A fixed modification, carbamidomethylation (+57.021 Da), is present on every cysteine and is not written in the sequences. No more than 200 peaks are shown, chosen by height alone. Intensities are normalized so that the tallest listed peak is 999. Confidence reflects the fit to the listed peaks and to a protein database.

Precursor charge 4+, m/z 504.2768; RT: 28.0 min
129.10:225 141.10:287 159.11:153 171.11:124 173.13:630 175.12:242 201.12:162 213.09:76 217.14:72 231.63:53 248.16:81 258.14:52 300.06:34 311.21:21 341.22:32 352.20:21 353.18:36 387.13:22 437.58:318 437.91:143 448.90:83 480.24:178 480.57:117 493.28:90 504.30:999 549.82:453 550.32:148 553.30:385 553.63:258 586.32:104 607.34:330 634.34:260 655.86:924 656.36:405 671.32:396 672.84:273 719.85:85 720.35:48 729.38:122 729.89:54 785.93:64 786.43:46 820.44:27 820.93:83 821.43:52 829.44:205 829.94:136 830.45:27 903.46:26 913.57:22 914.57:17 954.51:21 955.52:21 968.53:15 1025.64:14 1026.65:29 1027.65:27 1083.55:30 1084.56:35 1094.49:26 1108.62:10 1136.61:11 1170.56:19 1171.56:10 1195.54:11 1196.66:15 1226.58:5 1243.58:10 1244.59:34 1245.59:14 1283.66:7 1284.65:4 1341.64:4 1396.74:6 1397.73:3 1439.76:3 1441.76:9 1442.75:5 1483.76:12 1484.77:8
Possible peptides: {"LGSVSLIPLRGSENEMRR": "99%"}
Elemental formula: C84H148N28O27S
Share of listed intensity explained: 28%
Bonds covered: 10 of 17
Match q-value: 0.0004
Observed mass: 2013.078 Da
Order not shown by the fragments: P8-E13, N14-E15, M16-R17
Marked peaks: b2 (171.11) | y1 (175.12) | y3++ (231.63) | b3 (258.14) | y5++ (353.18) | y11+++ (448.90) | y14+++ (553.30) | y14+++ 13C (553.63) | y15+++ (586.32) | y17+++ (634.34) | y11++ (672.84) | y12++ (729.38) | y12++ 13C (729.89) | y13++ (785.93) | y13++ 13C (786.43) | y14-H2O++ (820.44) | y14-NH3++ (820.93) | y14-NH3++ 13C (821.43) | y14++ (829.44) | y14++ 13C (829.94) | y14++ 13C2 (830.45) | y12-H2O (1439.76)

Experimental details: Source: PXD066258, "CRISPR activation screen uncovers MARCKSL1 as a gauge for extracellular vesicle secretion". In terms of species, the sample is from Homo sapiens. Digestion of the proteins employed trypsin. Fragmentation was done with HCD.